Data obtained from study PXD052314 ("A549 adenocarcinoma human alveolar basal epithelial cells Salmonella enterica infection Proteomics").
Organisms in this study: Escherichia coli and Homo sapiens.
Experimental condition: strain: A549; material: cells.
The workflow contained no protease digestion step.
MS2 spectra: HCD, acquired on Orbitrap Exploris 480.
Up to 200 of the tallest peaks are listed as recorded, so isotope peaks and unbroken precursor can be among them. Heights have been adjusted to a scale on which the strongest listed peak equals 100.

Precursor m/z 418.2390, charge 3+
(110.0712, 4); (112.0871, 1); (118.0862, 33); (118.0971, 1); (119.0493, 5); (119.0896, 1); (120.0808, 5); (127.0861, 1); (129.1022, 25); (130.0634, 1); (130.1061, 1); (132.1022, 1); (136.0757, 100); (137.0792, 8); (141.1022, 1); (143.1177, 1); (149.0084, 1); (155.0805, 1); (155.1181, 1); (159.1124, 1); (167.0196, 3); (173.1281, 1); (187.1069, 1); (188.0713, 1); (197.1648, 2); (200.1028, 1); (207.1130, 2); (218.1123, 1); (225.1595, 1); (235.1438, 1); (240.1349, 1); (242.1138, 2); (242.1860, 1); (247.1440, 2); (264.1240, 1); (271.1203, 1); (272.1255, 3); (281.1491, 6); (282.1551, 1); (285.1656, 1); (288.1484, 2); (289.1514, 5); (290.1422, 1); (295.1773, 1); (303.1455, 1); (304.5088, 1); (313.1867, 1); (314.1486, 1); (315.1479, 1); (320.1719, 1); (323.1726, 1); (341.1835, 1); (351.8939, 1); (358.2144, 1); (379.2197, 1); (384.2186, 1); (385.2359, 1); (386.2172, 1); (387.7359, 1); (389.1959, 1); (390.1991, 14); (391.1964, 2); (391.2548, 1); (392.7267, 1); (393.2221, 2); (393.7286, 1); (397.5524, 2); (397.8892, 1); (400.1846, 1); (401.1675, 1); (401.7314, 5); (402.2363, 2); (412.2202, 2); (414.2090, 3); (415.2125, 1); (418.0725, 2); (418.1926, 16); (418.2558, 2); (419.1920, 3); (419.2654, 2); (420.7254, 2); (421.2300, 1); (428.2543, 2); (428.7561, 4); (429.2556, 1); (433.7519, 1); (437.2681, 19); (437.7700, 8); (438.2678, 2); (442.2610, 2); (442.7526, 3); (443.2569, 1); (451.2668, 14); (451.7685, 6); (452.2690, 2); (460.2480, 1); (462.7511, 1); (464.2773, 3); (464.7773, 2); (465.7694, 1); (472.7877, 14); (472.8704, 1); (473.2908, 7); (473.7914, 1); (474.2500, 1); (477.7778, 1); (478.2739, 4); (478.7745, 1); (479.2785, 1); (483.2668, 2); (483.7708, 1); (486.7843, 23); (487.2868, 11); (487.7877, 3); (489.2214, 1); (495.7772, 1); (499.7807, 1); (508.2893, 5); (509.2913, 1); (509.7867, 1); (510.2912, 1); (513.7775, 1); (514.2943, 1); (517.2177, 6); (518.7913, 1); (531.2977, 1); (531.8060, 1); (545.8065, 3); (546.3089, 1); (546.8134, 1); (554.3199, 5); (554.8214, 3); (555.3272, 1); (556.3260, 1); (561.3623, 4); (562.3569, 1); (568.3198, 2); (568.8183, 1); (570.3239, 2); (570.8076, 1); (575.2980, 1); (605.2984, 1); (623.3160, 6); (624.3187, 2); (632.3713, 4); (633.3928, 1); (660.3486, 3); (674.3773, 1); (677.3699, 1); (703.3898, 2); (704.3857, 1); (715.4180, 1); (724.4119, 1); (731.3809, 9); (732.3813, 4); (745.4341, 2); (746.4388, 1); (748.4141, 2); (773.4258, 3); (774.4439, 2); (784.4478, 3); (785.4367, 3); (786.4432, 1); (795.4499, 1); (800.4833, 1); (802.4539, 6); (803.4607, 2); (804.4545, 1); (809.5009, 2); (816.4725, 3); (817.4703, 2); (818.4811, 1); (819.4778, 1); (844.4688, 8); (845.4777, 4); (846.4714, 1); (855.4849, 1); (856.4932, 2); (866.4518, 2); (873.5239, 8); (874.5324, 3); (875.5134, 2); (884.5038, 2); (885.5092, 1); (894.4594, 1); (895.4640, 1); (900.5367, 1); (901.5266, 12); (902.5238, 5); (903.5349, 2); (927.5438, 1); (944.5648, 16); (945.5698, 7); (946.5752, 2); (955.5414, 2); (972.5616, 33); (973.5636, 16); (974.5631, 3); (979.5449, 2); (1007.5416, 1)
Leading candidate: KLYRPGSVAYV
Match confidence: secure, 99%
Modified residues: none
Molecular formula: C59H93N15O15
Calculated monoisotopic mass: 1251.6976 Da
Precursor error: -1.9 ppm
Matched intensity: 52%
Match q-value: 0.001
Organism: Homo sapiens
Observed mass: 1251.695 Da
Annotated peaks: imm(R-NH3) 112.0871, y1 118.0862, y1+i 119.0896, internal PG-CO 127.0861, imm(Y) 136.0757, imm(Y)+i 137.0792, internal PG 155.0805, internal SV-CO 159.1124, internal SV 187.1069, b2-NH3 225.1595, internal PGS 242.1138, b2 242.1860, y2 281.1491, y2+i 282.1551, internal YR 320.1719, internal PGSV 341.1835, b6²⁺ 358.2144, b7-H2O²⁺ 392.7267, b7-NH3²⁺ 393.2221, b7²⁺ 401.7314, b7²⁺+i 402.2363, internal PGSVA 412.2202, b8-H2O²⁺ 442.2610, b8-NH3²⁺ 442.7526, b8-NH3²⁺+i 443.2569, b8²⁺ 451.2668, b8²⁺+i 451.7685, b8²⁺+2i 452.2690, b9-H2O²⁺ 477.7778, b9-NH3²⁺ 478.2739, b9-NH3²⁺+i 478.7745, b9-NH3²⁺+2i 479.2785, b9²⁺ 486.7843, b9²⁺+i 487.2868, b9²⁺+2i 487.7877, b10²⁺ 568.3198, b10²⁺+i 568.8183, b6 715.4180, b7-H2O 784.4478, b7-NH3 785.4367, b7-NH3+i 786.4432, b7 802.4539, b7+i 803.4607, a8 873.5239, a8+i 874.5324, b8-NH3 884.5038, b8-NH3+i 885.5092, b8 901.5266, b8+i 902.5238, b8+2i 903.5349, a9 944.5648, a9+i 945.5698, a9+2i 946.5752, b9-NH3 955.5414, b9 972.5616, b9+i 973.5636, b9+2i 974.5631